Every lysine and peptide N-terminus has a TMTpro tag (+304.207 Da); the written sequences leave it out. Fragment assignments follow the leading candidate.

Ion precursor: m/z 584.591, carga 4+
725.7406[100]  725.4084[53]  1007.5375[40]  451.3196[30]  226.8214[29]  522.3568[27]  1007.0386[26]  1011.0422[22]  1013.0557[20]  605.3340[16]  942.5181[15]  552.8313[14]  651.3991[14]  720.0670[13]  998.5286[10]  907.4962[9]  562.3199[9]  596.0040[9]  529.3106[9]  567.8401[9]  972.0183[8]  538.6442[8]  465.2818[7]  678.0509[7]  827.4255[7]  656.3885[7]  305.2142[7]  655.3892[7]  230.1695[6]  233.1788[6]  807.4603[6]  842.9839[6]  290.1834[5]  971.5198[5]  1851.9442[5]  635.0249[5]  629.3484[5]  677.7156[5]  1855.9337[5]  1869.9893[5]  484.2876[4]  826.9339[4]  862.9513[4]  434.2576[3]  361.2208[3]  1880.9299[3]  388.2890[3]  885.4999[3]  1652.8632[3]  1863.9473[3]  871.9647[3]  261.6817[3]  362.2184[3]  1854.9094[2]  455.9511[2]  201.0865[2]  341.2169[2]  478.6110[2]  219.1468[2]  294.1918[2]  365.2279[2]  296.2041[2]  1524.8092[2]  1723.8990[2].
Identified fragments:
mz,ion
451.3196,y1
522.3568,y2
261.6817,y2(2+)
651.3991,y3
885.4999,y5
942.5181,y6
434.2576,b1
465.2818,b6(3+)
484.2876,b7(3+)
807.4603,b8(2+)
538.6442,b8(3+)
842.9839,b9(2+)
562.3199,b9(3+)
907.4962,b10(2+)
605.3340,b10(3+)
567.8401,b4-NH3(2+)
305.2142,cleaved tag
Peptide: EREKLEGYAEAK [99%]
Theoretical neutral mass: 2334.3365 Da
Cleavages seen: 7 of 11
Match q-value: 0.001
Measured neutral mass: 2334.335 Da
Residues the ladder does not order: R2-E6

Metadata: For digestion, trypsin was used. Acquired on Orbitrap Fusion Lumos.